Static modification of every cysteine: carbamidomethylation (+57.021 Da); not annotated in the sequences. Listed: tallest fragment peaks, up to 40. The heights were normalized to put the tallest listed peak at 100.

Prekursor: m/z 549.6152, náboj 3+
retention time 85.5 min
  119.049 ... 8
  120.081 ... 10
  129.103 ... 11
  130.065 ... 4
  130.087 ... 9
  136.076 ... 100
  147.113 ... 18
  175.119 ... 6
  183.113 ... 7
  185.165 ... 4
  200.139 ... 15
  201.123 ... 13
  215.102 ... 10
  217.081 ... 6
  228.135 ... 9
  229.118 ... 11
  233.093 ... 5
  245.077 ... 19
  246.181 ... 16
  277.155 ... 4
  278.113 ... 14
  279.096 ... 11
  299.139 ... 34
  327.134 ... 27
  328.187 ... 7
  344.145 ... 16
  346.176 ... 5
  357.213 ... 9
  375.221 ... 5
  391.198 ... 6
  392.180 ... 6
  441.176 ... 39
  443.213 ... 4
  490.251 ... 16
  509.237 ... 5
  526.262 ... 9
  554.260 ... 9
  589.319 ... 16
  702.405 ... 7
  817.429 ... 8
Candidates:
  YYNIIYDLVDEVK - 99%
Molecular formula: C78H115N15O24
Calculated mass: 1645.8239 Da
Precursor mass error: -0.1 ppm
Matched intensity: 90%
Bond coverage: 10 of 12
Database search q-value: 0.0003
Neutral mass: 1645.824 Da
Residues whose order the peaks leave open: I5-Y6
Fragment annotation:
mz,ion
129.103,y1-H2O
130.087,y1-NH3
136.076,immonium Y
147.113,y1
200.139,int NI-CO
201.123,int DL-CO
215.102,int VD
217.081,int DE-CO
228.135,int NI
229.118,int DL
245.077,int DE
246.181,y2
277.155,int IY
278.113,int YN
279.096,int YD
299.139,a2
327.134,b2
328.187,int DLV
344.145,int VDE
357.213,y3-H2O
375.221,y3
391.198,int YNI
392.180,int IYD
441.176,b3
443.213,int DLVD
490.251,y4
526.262,a4
554.260,b4
589.319,y5
702.405,y6
817.429,y7

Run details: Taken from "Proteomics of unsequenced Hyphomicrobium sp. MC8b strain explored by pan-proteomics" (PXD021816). The sample analysed here came from Hyphomicrobium sp. MC8b. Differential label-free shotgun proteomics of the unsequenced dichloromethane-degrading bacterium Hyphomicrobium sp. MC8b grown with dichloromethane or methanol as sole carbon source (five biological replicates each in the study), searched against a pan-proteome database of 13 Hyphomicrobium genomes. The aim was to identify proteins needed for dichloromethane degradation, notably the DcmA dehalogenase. Sample details: strain: MC8b; material: cells; medium: mineral minimal medium; time: exponential phase; genome: PRJEB40967. Proteins were proteolysed with trypsin. Spectrometer: Q Exactive HF.